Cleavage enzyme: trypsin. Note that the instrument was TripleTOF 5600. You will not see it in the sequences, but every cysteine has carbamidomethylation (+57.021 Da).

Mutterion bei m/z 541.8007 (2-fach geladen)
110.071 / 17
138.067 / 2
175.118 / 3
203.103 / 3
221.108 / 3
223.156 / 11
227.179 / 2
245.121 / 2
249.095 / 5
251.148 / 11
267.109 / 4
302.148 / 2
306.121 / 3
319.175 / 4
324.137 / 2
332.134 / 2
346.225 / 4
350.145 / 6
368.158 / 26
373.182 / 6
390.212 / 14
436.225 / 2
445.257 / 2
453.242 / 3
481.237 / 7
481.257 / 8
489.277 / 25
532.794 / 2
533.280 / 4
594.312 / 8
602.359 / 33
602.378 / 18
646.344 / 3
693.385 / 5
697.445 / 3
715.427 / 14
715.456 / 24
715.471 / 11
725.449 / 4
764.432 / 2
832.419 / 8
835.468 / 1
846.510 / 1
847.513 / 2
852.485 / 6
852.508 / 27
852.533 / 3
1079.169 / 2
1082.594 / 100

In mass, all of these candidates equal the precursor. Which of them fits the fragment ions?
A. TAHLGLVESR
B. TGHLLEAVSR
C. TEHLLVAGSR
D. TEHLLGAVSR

Selected: C, TEHLLVAGSR. Count of matched b and y ions: 1 for A, 1 for B, 12 for C and 8 for D.

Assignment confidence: confident, 99%
Interpreted peaks:
110.071 → imm. H
175.118 → y_1
203.103 → a_2
223.156 → int(HL-CO)
227.179 → int(LL)
245.121 → y_2-NH3
249.095 → int(EH-H2O)
251.148 → int(HL)
267.109 → int(EH)
302.148 → y_3-NH3
319.175 → y_3
350.145 → b_3-H2O
368.158 → b_3
373.182 → y_4-NH3
390.212 → y_4
453.242 → a_4
481.237 → b_4
489.277 → y_5
532.794 → precursor-H2O(2+)
533.280 → precursor-NH3(2+)
594.312 → b_5
602.359 → y_6
693.385 → b_6
697.445 → y_7-H2O
715.456 → y_7
764.432 → b_7
835.468 → y_8-NH3
852.508 → y_8
1082.594 → precursor